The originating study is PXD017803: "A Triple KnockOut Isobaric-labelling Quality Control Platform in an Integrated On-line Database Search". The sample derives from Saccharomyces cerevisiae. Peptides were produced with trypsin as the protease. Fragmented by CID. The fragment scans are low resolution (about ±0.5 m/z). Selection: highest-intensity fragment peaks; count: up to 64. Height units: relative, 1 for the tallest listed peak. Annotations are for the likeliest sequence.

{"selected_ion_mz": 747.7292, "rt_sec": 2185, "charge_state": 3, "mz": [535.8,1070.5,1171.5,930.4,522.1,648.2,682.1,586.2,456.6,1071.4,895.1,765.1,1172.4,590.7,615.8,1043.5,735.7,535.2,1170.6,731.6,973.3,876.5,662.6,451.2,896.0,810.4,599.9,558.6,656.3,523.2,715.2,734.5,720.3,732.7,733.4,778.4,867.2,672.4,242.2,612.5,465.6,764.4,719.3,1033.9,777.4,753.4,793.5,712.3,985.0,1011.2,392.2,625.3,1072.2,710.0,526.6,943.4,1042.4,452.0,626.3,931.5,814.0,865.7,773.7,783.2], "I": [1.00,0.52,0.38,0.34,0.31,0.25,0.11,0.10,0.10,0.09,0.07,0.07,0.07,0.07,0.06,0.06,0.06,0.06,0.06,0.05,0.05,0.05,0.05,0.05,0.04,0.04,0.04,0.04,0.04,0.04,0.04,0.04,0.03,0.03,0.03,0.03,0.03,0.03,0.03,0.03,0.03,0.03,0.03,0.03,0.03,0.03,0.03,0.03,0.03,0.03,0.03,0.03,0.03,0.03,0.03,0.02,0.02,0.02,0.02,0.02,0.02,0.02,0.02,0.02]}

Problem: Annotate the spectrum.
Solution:
  777.4 y(7)
  1070.5 y(10) +PPV
  535.8 y(10)(2+)
  599.9 y(11)(2+) +Q
  656.3 y(12)(2+) +L
  930.4 b(5)
  1043.5 b(6) +L
  1171.5 b(7) +Q
  586.2 b(7)(2+)
  648.2 y(12)-17(2+)
  931.5 b(5) 13C
  1071.4 y(10) 13C
  1172.4 b(7) 13C

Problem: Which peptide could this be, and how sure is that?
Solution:
#1 [+304.2054]-LDYSFLQPPVDTASEVR (confidence 99%)

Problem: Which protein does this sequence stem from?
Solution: General negative regulator of transcription subunit 3 (NOT3, P06102), residues 779 to 795.

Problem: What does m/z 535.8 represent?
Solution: Ion y(10)(2+) is the peak at m/z 535.8: the last 10 residues (PPVDTASEVR), charge 2+.

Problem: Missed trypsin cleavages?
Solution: The peptide contains none.

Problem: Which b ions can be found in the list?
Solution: b5, b6 and b7.